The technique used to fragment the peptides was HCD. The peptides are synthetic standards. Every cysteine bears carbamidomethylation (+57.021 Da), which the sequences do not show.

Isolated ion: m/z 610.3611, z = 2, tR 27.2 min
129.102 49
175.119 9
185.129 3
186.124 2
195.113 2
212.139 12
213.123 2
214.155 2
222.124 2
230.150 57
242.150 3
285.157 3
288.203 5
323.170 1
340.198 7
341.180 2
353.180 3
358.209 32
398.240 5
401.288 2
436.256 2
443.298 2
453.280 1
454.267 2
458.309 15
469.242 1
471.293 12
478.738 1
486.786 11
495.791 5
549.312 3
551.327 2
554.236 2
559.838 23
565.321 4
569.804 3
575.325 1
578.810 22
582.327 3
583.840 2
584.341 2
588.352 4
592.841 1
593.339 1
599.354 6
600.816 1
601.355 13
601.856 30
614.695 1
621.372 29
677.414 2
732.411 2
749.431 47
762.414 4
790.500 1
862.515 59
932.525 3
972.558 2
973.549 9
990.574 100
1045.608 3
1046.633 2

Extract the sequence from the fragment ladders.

For the precursor at m/z 610.3611 in charge state 2+, the neutral mass is 1218.708 Da.

The y series is read from the C-terminus and starts from water plus a proton (19.018):
y1 175.119: +156.101 = R
y2 288.203: +113.084 = L/I
y3 401.288: +113.085 = L/I
y4 458.309: +57.021 = G
y5 621.372: +163.063 = Y
y6 749.431: +128.059 = Q
y7 862.515: +113.084 = L/I
y8 990.574: +128.059 = Q
MH+ - last y ion: 229.14 = tentatively K + T, order unknown

b ions in order from the N-terminus, measured from a proton (1.007):
b2 230.150: +229.143 = tentatively K + T, order unknown
b3 358.209: +128.059 = Q
b4 471.293: +113.084 = L/I
b5 599.354: +128.061 = Q
b6 762.414: +163.060 = Y
b8 932.525: +170.111 = tentatively A + V, or G + L/I, order unknown
b9 1045.608: +113.083 = L/I
From the end of the b ladder to the whole peptide (MH+, less water): 156.10 = R

Sequence with mass gaps: <gap 229.143>QLQYGLLR. I and L are not distinguished.

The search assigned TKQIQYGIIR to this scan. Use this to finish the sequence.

- TK: calculated 229.143, observed 229.143
Its calculated mass is 1218.708 Da, and the precursor gives 1218.708.

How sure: 99%
Fragment ions:
175.119  y1 +R
288.203  y2 +I
401.288  y3 +I
458.309  y4 +G
621.372  y5 +Y
749.431  y6 +Q
862.515  y7 +I
990.574  y8 +Q
495.791  y8^2+
559.838  y9^2+ +K
230.150  b2 +TK
358.209  b3 +Q
471.293  b4 +I
599.354  b5 +Q
762.414  b6 +Y
932.525  b8 +GI
1045.608  b9 +I
732.411  y6-NH3
973.549  y8-NH3
551.327  y9-NH3^2+
212.139  b2-H2O
213.123  b2-NH3
340.198  b3-H2O
341.180  b3-NH3
453.280  b4-H2O
454.267  b4-NH3
582.327  b5-NH3
443.298  a4
601.355  precursor-H2O^2+
214.155  QI-CO internal
242.150  QI internal